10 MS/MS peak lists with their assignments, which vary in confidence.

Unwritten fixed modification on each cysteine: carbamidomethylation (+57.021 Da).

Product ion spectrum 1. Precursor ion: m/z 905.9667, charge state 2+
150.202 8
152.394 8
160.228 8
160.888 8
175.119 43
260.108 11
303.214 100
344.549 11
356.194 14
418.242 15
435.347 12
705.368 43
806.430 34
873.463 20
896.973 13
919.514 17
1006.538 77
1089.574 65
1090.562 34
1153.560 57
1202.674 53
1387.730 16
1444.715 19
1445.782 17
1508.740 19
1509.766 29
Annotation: 175.12 y1 | 303.21 y2 | 356.19 int(IGGQ) | 418.24 y3 | 705.37 y6 | 806.43 y7 | 873.46 p-CH4SO 2+ | 919.51 y8 | 1006.54 y9 | 1089.57 y10-CH4SO | 1153.56 y10 | 1387.73 y13-CH4SO | 1508.74 y14
ID: STIGGQIM[Oxidation]SLTGMVDKR isolated at M+1
How sure: confident, 99%
Modified residues: oxidation on M8 | Cleavages seen: 9 of 16 | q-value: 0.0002

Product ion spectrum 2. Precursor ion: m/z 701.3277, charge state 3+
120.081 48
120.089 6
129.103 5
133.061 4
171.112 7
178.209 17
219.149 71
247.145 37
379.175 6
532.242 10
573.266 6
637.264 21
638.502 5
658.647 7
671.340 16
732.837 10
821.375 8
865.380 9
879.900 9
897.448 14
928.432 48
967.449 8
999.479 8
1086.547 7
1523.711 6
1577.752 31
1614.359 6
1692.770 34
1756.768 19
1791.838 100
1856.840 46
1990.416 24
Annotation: 120.08 immonium F | 171.11 int(VA) | 219.15 a2 | 247.15 b2 | 379.18 y3 | 532.24 y9 2+ | 573.27 y5-CH4SO | 637.26 y5 | 821.38 y15 2+ | 865.38 y7 | 928.43 y17 2+ | 999.48 y9-CH4SO | 1577.75 y15-CH4SO | 1692.77 y16-CH4SO | 1756.77 y16 | 1791.84 y17-CH4SO
ID: FVVDLADSVAPTDIEEGM[Oxidation]R and a sodium ion in place of a proton (+21.982 Da), position not fixed by the fragments
How sure: tentative, 40%
Lower-ranked matches: other (tentative, 60%)

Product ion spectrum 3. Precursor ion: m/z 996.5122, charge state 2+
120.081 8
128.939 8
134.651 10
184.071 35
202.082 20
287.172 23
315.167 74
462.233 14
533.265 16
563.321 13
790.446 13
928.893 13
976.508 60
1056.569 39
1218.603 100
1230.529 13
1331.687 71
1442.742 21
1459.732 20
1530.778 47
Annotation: 120.08 immonium F | 184.07 b2-H2O | 202.08 b2 | 287.17 a3 | 315.17 b3 | 462.23 b4 | 533.27 b5 | 563.32 y5 | 790.45 y7 | 976.51 y9 | 1218.60 y11 | 1331.69 y12 | 1442.74 y13-NH3 | 1459.73 y13 | 1530.78 b14
ID: [Carbamyl]-SALFAQINQGENITSSLR
How sure: fairly confident, 90%
Modified residues: carbamylation on the N-terminus | Cleavages seen: 10 of 17 | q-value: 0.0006 | Taxon: Trichoplusia ni

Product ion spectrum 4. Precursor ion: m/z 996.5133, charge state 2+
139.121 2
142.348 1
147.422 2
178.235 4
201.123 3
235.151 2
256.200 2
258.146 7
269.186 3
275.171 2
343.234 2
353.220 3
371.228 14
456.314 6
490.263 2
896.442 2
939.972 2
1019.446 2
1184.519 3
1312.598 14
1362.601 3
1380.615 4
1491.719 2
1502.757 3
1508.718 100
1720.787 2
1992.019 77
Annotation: 201.12 b2 | 258.15 y3-NH3 | 275.17 y3 | 343.23 a4 | 353.22 b4-H2O | 371.23 b4 | 490.26 y5 | 896.44 y18 2+ | 939.97 y19 2+ | 1184.52 y11 | 1312.60 y13 | 1502.76 b15 | 1508.72 y15 | 1992.02 p
ID: ISLGLPVGAVINCADNTGAK, carrying a sodium ion in place of a proton (+21.982 Da) at an undetermined site
How sure: tentative, 40%
Lower-ranked matches: other (tentative, 60%)

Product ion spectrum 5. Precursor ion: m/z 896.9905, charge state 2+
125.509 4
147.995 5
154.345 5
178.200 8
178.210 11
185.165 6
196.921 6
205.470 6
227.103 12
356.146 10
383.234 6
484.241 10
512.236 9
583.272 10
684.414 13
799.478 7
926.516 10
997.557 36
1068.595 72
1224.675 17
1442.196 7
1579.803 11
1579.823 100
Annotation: 185.17 a2 | 227.10 int(PE) | 356.15 int(PEE) | 512.24 int(PEEGV) | 583.27 int(PEEGVA) | 684.41 y6 | 926.52 y8 | 997.56 y9 | 1068.60 y10 | 1224.68 y12 | 1579.82 y15
ID: VIPEEGVAAQNPQGVRK isolated at M+1
How sure: fairly confident, 90%
Modified residues: none | Cleavages seen: 6 of 16 | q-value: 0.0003 | Taxon: Trichoplusia ni

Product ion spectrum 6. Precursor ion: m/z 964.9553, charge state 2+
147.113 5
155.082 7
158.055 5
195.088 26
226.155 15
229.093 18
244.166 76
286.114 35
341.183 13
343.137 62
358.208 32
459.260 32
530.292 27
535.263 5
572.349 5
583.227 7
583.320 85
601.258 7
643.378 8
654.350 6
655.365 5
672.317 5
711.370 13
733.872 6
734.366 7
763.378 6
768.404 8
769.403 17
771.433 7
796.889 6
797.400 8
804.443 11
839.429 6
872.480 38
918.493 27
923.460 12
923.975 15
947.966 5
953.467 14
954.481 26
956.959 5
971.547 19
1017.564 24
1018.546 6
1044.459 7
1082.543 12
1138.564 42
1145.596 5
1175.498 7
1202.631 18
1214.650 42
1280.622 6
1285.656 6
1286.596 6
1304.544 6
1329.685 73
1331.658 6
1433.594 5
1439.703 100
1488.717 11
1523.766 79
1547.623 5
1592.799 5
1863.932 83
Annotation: 147.11 y1 | 155.08 int(PG) | 158.06 b2 | 226.16 y2-H2O | 229.09 b3 | 244.17 y2 | 286.11 b4 | 341.18 y4-NH3 | 343.14 b5 | 358.21 y4 | 583.32 y7 | 654.35 y8 | 711.37 y9 | 768.40 y10 | 839.43 y11 | 953.47 y13 | 1138.56 y16 | 1439.70 y19
ID: [Carbamyl]-GGAGGFPGFGGAGGAGGAPGAGGPK
How sure: fairly confident, 90%
Modified residues: carbamylation on the N-terminus | Cleavages seen: 15 of 24 | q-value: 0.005 | Taxon: Trichoplusia ni

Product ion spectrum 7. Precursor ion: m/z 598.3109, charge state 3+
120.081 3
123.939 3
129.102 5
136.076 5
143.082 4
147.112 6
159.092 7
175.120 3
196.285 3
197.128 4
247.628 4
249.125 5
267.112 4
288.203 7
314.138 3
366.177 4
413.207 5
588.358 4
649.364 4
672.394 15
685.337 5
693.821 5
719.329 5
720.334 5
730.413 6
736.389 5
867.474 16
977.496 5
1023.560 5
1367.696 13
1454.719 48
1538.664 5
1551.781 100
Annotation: 143.08 b2 | 175.12 y1 | 197.13 int(VP) | 267.11 int(HE) | 288.20 y2 | 366.18 int(VHE) | 730.41 y6 | 867.47 y7 | 1023.56 y9 | 1367.70 y13 | 1454.72 y14 | 1551.78 y15
ID: AAVPSGAS[Formyl]TGVHEALELR
How sure: leaning, 70%
Lower-ranked matches: AAVPS[Formyl]GASTGVHEALELR (doubtful, 10%); AAVPSGAST[Formyl]GVHEALELR (doubtful, 5%); other (doubtful, 15%)
The peaks do not settle the modification site.

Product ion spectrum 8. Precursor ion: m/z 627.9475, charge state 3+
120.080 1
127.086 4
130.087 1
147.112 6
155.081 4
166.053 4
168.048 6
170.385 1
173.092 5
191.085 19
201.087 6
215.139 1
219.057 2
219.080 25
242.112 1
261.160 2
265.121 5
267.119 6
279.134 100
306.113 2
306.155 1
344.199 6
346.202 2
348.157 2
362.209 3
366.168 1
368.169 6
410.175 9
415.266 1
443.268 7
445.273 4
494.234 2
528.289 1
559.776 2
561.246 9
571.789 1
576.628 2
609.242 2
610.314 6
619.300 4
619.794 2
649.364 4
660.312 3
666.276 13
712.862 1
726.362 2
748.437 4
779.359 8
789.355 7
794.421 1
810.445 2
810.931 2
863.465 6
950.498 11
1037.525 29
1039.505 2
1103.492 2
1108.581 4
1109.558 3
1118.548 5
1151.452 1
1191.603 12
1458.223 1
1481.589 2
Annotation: 130.09 y1-NH3 | 147.11 y1 | 348.16 y2-NH3 | 494.23 y3 | 561.25 b5 | 609.24 y4 | 660.31 b6 | 666.28 y5 | 779.36 y6 | 789.36 b7 | 1103.49 b10
ID: RM[Oxidation]GAEVEADQLGDEW[Dioxidation]K
How sure: tentative, 40%
Lower-ranked matches: other (tentative, 60%)

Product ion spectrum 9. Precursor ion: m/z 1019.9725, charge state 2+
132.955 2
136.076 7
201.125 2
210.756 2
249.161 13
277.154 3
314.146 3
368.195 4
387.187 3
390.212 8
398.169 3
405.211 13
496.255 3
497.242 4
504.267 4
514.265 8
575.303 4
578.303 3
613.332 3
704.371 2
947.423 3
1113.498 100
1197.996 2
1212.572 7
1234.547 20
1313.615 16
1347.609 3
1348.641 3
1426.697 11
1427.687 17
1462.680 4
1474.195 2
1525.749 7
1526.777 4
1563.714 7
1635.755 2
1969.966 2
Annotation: 136.08 immonium Y | 249.16 a2 | 277.15 b2 | 387.19 y3-H2O | 405.21 b3 | 504.27 y4 | 575.30 y5 | 947.42 y8 | 1234.55 y11 | 1347.61 y12 | 1462.68 y13 | 1563.71 y14
ID: YIQATDLSEAS[Formyl]QEAVEEK
How sure: leaning, 75%
Lower-ranked matches: YIQATDLS[Formyl]EASQEAVEEK (doubtful, 10%); other (doubtful, 15%)
The peaks do not settle the modification site.

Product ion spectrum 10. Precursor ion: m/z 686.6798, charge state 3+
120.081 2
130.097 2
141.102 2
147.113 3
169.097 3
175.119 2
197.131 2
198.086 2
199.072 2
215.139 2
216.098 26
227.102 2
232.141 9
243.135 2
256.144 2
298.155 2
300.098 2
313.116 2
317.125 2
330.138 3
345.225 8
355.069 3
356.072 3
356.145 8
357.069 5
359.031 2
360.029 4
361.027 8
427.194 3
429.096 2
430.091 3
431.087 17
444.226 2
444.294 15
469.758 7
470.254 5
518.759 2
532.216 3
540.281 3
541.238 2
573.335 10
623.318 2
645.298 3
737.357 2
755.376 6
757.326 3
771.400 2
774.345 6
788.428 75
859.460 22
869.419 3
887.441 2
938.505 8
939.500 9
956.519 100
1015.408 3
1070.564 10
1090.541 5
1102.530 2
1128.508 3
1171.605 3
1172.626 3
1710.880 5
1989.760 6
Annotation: 141.10 int(PA-CO) | 169.10 int(PA) | 175.12 y1 | 197.13 int(LT-H2O) | 198.09 b2-H2O | 199.07 b2-NH3 | 215.14 int(LT) | 216.10 b2 | 232.14 y2 | 243.14 int(IE) | 313.12 b3-NH3 | 317.13 int(NW[Oxidation]) | 330.14 b3 | 345.23 y3 | 444.29 y4 | 469.76 y9-H2O 2+ | 470.25 y9-NH3 2+ | 532.22 b4 | 573.34 y5 | 645.30 b5 | 757.33 b6-NH3 | 771.40 y7-NH3 | 774.35 b6 | 788.43 y7 | 859.46 y8 | 869.42 b7-H2O | 938.51 y9-H2O | 939.50 y9-NH3 | 956.52 y9 | 1070.56 y10 | 1102.53 b9 | 1171.61 y11 | 1710.88 y15-H2O
ID: TNNW[Oxidation]IELTNPATNEVIGR
How sure: fairly confident, 90%
Modified residues: oxidation on W4 | Cleavages seen: 15 of 17 | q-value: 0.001

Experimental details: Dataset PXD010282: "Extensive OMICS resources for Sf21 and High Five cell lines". Species in the dataset: Spodoptera frugiperda and Trichoplusia ni. Proteins were subjected to digestion with trypsin. The software merged each recognised isotope cluster into one peak at charge 1.